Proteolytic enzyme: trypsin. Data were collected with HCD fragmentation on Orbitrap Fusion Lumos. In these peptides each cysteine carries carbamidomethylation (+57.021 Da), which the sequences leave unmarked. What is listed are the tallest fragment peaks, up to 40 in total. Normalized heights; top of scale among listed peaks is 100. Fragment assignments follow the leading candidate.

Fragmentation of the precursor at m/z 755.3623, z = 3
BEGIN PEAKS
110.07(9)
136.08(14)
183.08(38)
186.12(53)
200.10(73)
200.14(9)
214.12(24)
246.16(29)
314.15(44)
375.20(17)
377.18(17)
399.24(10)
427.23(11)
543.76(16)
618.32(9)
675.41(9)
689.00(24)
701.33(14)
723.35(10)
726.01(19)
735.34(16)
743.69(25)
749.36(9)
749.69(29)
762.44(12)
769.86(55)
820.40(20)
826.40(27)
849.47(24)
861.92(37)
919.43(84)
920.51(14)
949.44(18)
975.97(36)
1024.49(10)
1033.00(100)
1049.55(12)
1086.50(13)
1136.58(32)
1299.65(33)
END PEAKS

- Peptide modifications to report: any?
  No, nothing to report.

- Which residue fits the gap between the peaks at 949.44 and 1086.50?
  They sit 137.06 apart, and that matches histidine (H) (residue mass 137.06).

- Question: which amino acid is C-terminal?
  The residue is arginine (R).

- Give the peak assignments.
  246.16 (y2), 375.20 (y3), 618.32 (y5), 820.40 (y7), 949.44 (y8), 1086.50 (y9), 543.76 (y9++), 701.33 (y12++), 769.86 (y13++), 826.40 (y14++), 861.92 (y15++), 919.43 (y16++), 975.97 (y17++), 1033.00 (y18++), 689.00 (y18+++), 200.10 (b2), 314.15 (b3), 427.23 (b4), 1024.49 (y18-NH3++), 183.08 (b2-NH3), 399.24 (a4), 749.36 (parent-H2O+++), 749.69 (parent-NH3+++), 200.14 (internal-AK), 110.07 (H immonium)

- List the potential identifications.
  AQNLDAIHDTVHEMAKDEAR
Confidence: 99%